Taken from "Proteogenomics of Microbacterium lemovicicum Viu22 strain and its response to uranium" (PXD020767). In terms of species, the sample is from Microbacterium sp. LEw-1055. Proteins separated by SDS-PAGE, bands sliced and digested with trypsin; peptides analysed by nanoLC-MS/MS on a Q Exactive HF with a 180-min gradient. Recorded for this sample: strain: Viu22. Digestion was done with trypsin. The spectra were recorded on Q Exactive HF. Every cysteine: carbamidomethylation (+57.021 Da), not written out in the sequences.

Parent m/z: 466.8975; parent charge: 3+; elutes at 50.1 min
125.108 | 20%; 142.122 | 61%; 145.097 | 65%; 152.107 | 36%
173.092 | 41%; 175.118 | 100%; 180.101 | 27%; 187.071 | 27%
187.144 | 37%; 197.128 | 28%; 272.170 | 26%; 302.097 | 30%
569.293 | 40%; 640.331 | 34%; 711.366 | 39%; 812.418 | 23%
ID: LTADDATAAWHAR, probability 90%
Modified residues: none
Chemical formula: C60H91N19O20
Theoretical neutral mass: 1397.6688 Da
Bond coverage: 5 of 12
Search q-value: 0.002
Precursor neutral mass: 1397.671 Da
Explained peaks: 175.118 = y1, 145.097 = int(TA-CO), 173.092 = int(TA), 569.293 = y4, 711.366 = y6, 187.144 = a2, 640.331 = y5, 302.097 = int(ADD), 197.128 = b2-H2O, 187.071 = int(AD), 812.418 = y7